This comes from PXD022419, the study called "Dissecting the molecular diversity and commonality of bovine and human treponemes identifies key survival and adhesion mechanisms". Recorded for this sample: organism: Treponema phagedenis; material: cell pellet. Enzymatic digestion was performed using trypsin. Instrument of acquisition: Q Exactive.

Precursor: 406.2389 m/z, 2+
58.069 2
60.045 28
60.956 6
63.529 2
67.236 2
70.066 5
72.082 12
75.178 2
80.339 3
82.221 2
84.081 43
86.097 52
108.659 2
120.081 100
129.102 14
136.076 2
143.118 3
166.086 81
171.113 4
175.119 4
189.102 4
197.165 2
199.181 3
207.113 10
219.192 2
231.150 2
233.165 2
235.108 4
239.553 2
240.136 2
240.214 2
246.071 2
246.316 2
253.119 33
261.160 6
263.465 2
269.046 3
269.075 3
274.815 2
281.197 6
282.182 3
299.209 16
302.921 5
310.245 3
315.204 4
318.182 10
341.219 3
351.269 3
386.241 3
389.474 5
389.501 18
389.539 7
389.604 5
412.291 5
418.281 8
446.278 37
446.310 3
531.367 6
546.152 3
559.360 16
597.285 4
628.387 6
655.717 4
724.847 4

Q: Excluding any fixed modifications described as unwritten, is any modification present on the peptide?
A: No, there is none to report.

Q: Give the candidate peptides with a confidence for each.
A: KGIFLSF (fairly confident, 90%)

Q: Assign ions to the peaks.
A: 166.09: y1; 253.12: y2; 299.21: b3; 446.28: b4; 559.36: b5; 235.11: y2-H2O; 281.20: b3-H2O; 282.18: b3-NH3; 628.39: b6-H2O; 418.28: a4; 531.37: a5; 143.12: internal-GI-CO; 171.11: internal-GI; 233.17: internal-IF-CO; 261.16: internal-IF; 318.18: internal-GIF; 60.05: imm(S); 84.08: imm(K-NH3); 86.10: imm(L/I); 120.08: imm(F)